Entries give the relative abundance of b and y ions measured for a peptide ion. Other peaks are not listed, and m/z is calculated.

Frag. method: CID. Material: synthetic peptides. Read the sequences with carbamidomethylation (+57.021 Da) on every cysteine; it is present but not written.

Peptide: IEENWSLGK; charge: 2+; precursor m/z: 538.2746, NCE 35
	pic 833.415 / 999 = y7
	pic 243.134 / 350 = b2
	pic 962.458 / 195 = y8
	pic 704.373 / 183 = y6
	pic 404.250 / 150 = y4
	pic 590.330 / 88 = y5
	pic 204.134 / 69 = y2
	pic 317.218 / 48 = y3
	pic 372.177 / 48 = b3
	pic 872.415 / 47 = b7
	pic 672.299 / 45 = b5
	pic 486.219 / 32 = b4
	pic 481.733 / 21 = y8^2
	pic 759.331 / 15 = b6
	pic 929.436 / 13 = b8
	pic 417.211 / 9 = y7^2
	pic 352.690 / 2 = y6^2

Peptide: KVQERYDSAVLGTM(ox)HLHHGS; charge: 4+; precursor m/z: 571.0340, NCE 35
	pic 718.345 / 999 = y19^3
	pic 550.273 / 935 = y5
	pic 685.322 / 541 = y18^3
	pic 547.588 / 517 = y15^3
	pic 804.436 / 438 = b6
	pic 553.264 / 414 = y10^2
	pic 661.335 / 395 = b17^3
	pic 460.235 / 364 = b7^2
	pic 681.833 / 261 = y13^2
	pic 707.022 / 227 = b18^3
	pic 638.317 / 177 = y12^2
	pic 300.130 / 166 = y3
	pic 687.332 / 164 = y6
	pic 645.346 / 155 = b11^2
	pic 496.722 / 133 = y9^2
	pic 642.636 / 125 = y17^3
	pic 437.189 / 110 = y4
	pic 532.268 / 104 = b14^3
	pic 797.898 / 96 = b14^2
	pic 588.804 / 89 = b10^2
	pic 402.201 / 89 = y11^3
	pic 615.649 / 89 = b16^3
	pic 641.373 / 80 = b5
	pic 577.954 / 77 = b15^3
	pic 493.233 / 72 = y14^3
	pic 724.381 / 70 = b13^2
	pic 599.621 / 67 = y16^3
	pic 922.970 / 63 = b16^2
	pic 485.272 / 59 = b4
	pic 503.751 / 57 = b8^2
	pic 468.211 / 54 = y8^2
	pic 344.170 / 50 = y6^2
	pic 602.798 / 49 = y11^2
	pic 992.437 / 40 = y9
	pic 739.346 / 40 = y14^2
	pic 866.428 / 36 = b15^2
	pic 834.368 / 26 = y7
	pic 356.229 / 24 = b3
	pic 820.878 / 20 = y15^2
	pic 483.256 / 18 = b13^3
	pic 369.178 / 15 = y10^3
	pic 228.171 / 14 = b2
	pic 359.849 / 14 = b9^3
	pic 331.484 / 13 = y9^3
	pic 919.463 / 12 = b7
	pic 430.566 / 12 = b11^3
	pic 336.170 / 11 = b8^3
	pic 312.477 / 10 = y8^3
	pic 1088.539 / 9 = b19^2
	pic 321.190 / 9 = b5^2
	pic 243.140 / 9 = b4^2
	pic 268.817 / 9 = b6^3
	pic 1077.013 / 8 = y19^2
	pic 229.782 / 8 = y6^3
	pic 392.872 / 8 = b10^3
	pic 214.462 / 7 = b5^3
	pic 307.159 / 6 = b7^3
	pic 1006.495 / 5 = b8
	pic 1176.601 / 4 = b10
	pic 1077.532 / 3 = b9
	pic 1105.521 / 3 = y10
	pic 184.096 / 3 = y5^3
	pic 1027.479 / 2 = y18^2
	pic 163.071 / 1 = y2
	pic 935.415 / 1 = y8
	pic 1204.589 / 1 = y11

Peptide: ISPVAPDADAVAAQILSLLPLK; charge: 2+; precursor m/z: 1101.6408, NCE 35
	pic 1001.583 / 999 = y20^2
	pic 1735.000 / 703 = y17
	pic 1166.751 / 355 = y11
	pic 1036.531 / 261 = b11
	pic 1265.819 / 228 = y12
	pic 868.004 / 225 = y17^2
	pic 783.534 / 195 = y7
	pic 903.522 / 172 = y18^2
	pic 1846.032 / 168 = b19
	pic 1336.856 / 166 = y13
	pic 866.425 / 161 = b9
	pic 1306.664 / 151 = b14
	pic 896.618 / 142 = y8
	pic 470.334 / 135 = y4
	pic 468.282 / 131 = b5
	pic 357.250 / 130 = y3
	pic 1451.883 / 130 = y14
	pic 1532.832 / 130 = b16
	pic 583.418 / 129 = y5
	pic 1024.677 / 115 = y9
	pic 937.463 / 115 = b10
	pic 670.450 / 101 = y6
	pic 1806.037 / 99 = y18
	pic 397.245 / 59 = b4
	pic 1178.605 / 58 = b13
	pic 1419.748 / 56 = b15
	pic 633.413 / 56 = y12^2
	pic 751.398 / 54 = b8
	pic 761.964 / 54 = y15^2
	pic 726.445 / 53 = y14^2
	pic 1522.920 / 45 = y15
	pic 1637.947 / 41 = y16
	pic 819.477 / 27 = y16^2
	pic 1732.948 / 25 = b18
	pic 1619.864 / 21 = b17
	pic 668.932 / 11 = y13^2
	pic 1095.714 / 10 = y10

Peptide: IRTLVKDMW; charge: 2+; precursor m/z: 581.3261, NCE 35
	pic 479.281 / 999 = b8^2
	pic 711.488 / 800 = b6
	pic 826.515 / 783 = b7
	pic 413.761 / 491 = b7^2
	pic 205.097 / 354 = y1
	pic 336.138 / 325 = y2
	pic 484.324 / 319 = b4
	pic 957.555 / 283 = b8
	pic 270.192 / 98 = b2
	pic 678.328 / 88 = y5
	pic 892.460 / 86 = y7
	pic 583.393 / 75 = b5
	pic 524.784 / 64 = y8^2
	pic 356.247 / 52 = b6^2
	pic 451.165 / 49 = y3
	pic 371.240 / 46 = b3
	pic 791.412 / 29 = y6
	pic 396.210 / 17 = y6^2
	pic 290.133 / 16 = y4^2
	pic 292.200 / 4 = b5^2
	pic 1048.561 / 1 = y8

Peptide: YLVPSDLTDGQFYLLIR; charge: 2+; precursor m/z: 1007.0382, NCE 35
	pic 819.430 / 999 = y14^2
	pic 868.965 / 131 = y15^2
	pic 1637.853 / 51 = y14
	pic 1124.610 / 21 = y9
	pic 1225.658 / 20 = y10
	pic 1338.742 / 16 = y11
	pic 514.371 / 15 = y4
	pic 677.434 / 14 = y5
	pic 401.287 / 14 = y3
	pic 952.561 / 12 = y7
	pic 788.419 / 11 = b7
	pic 824.503 / 11 = y6
	pic 1838.958 / 9 = b16
	pic 727.388 / 9 = y12^2
	pic 1453.769 / 8 = y12
	pic 1189.573 / 8 = b11
	pic 1009.583 / 7 = y8
	pic 1499.705 / 6 = b13
	pic 925.507 / 5 = y16^2
	pic 1612.789 / 5 = b14
	pic 675.335 / 3 = b6
	pic 376.223 / 3 = b3
	pic 288.203 / 3 = y2
	pic 560.308 / 2 = b5
	pic 1540.801 / 2 = y13
	pic 613.332 / 1 = y10^2

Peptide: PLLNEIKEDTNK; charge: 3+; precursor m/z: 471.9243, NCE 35
	pic 602.314 / 999 = y10^2
	pic 424.230 / 452 = y7^2
	pic 658.856 / 405 = y11^2
	pic 567.314 / 210 = b5
	pic 526.785 / 171 = b9^2
	pic 606.273 / 164 = y5
	pic 362.203 / 150 = y3
	pic 211.144 / 118 = b2
	pic 734.368 / 71 = y6
	pic 680.398 / 58 = b6
	pic 367.688 / 51 = y6^2
	pic 545.772 / 46 = y9^2
	pic 324.228 / 27 = b3
	pic 438.271 / 21 = b4
	pic 577.309 / 19 = b10^2
	pic 847.452 / 18 = y7
	pic 147.113 / 15 = y1
	pic 477.230 / 14 = y4
	pic 261.156 / 11 = y2
	pic 808.493 / 7 = b7
	pic 976.495 / 6 = y8
	pic 1052.562 / 4 = b9
	pic 1090.537 / 3 = y9
	pic 404.750 / 3 = b7^2
	pic 1153.610 / 2 = b10
	pic 239.119 / 2 = y4^2
	pic 937.535 / 2 = b8

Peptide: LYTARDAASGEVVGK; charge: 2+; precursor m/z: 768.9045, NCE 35
	pic 746.404 / 999 = y8
	pic 1234.606 / 963 = b12
	pic 1333.675 / 908 = b13
	pic 932.468 / 826 = y10
	pic 1135.538 / 739 = b11
	pic 568.273 / 674 = b11^2
	pic 303.203 / 552 = y3
	pic 675.367 / 527 = y7
	pic 605.341 / 477 = b5
	pic 862.442 / 435 = b8
	pic 720.367 / 370 = b6
	pic 1390.696 / 349 = b14
	pic 402.271 / 280 = y4
	pic 695.852 / 275 = b14^2
	pic 630.831 / 256 = y13^2
	pic 588.335 / 252 = y6
	pic 617.807 / 241 = b12^2
	pic 817.441 / 238 = y9
	pic 712.362 / 210 = y14^2
	pic 667.341 / 162 = b13^2
	pic 791.405 / 154 = b7
	pic 949.474 / 143 = b9
	pic 531.314 / 102 = y5
	pic 580.307 / 101 = y12^2
	pic 503.751 / 97 = b10^2
	pic 1088.569 / 85 = y11
	pic 1260.654 / 75 = y13
	pic 1159.607 / 72 = y12
	pic 449.239 / 49 = b4
	pic 338.187 / 48 = y7^2
	pic 396.206 / 45 = b7^2
	pic 1006.495 / 24 = b10
	pic 378.202 / 23 = b3
	pic 277.155 / 18 = b2

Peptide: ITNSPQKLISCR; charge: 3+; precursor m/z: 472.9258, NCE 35
	pic 601.819 / 999 = y10^2
	pic 422.182 / 639 = y3
	pic 652.343 / 531 = y11^2
	pic 498.298 / 238 = b9^2
	pic 535.266 / 230 = y4
	pic 441.756 / 192 = b8^2
	pic 501.282 / 139 = y8^2
	pic 882.504 / 130 = b8
	pic 215.139 / 100 = b2
	pic 544.798 / 60 = y9^2
	pic 648.350 / 45 = y5
	pic 769.420 / 43 = b7
	pic 335.150 / 41 = y2
	pic 416.214 / 30 = b4
	pic 385.214 / 29 = b7^2
	pic 388.726 / 27 = y6^2
	pic 268.136 / 26 = y4^2
	pic 641.325 / 21 = b6
	pic 452.755 / 13 = y7^2
	pic 211.594 / 12 = y3^2
	pic 329.182 / 7 = b3
	pic 995.588 / 6 = b9
	pic 175.119 / 5 = y1
	pic 324.679 / 5 = y5^2
	pic 513.267 / 5 = b5
	pic 776.445 / 3 = y6
	pic 621.829 / 3 = b11^2
	pic 168.078 / 1 = y2^2
	pic 1001.556 / 1 = y8
	pic 904.503 / 1 = y7

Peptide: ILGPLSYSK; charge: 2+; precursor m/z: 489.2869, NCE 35
	pic 751.398 / 999 = y7
	pic 227.175 / 224 = b2
	pic 694.377 / 66 = y6
	pic 864.483 / 58 = y8
	pic 376.203 / 36 = y7^2
	pic 284.197 / 34 = b3
	pic 432.745 / 24 = y8^2
	pic 234.145 / 13 = y2
	pic 397.208 / 12 = y3
	pic 484.240 / 12 = y4
	pic 744.429 / 8 = b7
	pic 597.324 / 7 = y5
	pic 347.692 / 5 = y6^2
	pic 831.461 / 5 = b8
	pic 581.366 / 5 = b6
	pic 147.113 / 2 = y1
	pic 494.334 / 1 = b5
	pic 299.166 / 1 = y5^2

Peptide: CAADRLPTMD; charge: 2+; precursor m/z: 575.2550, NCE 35
	pic 508.736 / 999 = b9^2
	pic 687.324 / 971 = b6
	pic 463.186 / 848 = y4
	pic 918.435 / 485 = y8
	pic 885.425 / 398 = b8
	pic 443.216 / 261 = b8^2
	pic 847.398 / 225 = y7
	pic 265.085 / 155 = y2
	pic 303.112 / 126 = b3
	pic 232.075 / 111 = b2
	pic 732.371 / 93 = y6
	pic 418.139 / 60 = b4
	pic 495.240 / 51 = y9^2
	pic 784.377 / 49 = b7
	pic 392.692 / 46 = b7^2
	pic 1016.465 / 24 = b9
	pic 366.133 / 22 = y3
	pic 989.472 / 21 = y9
	pic 459.721 / 19 = y8^2
	pic 344.166 / 11 = b6^2
	pic 424.203 / 2 = y7^2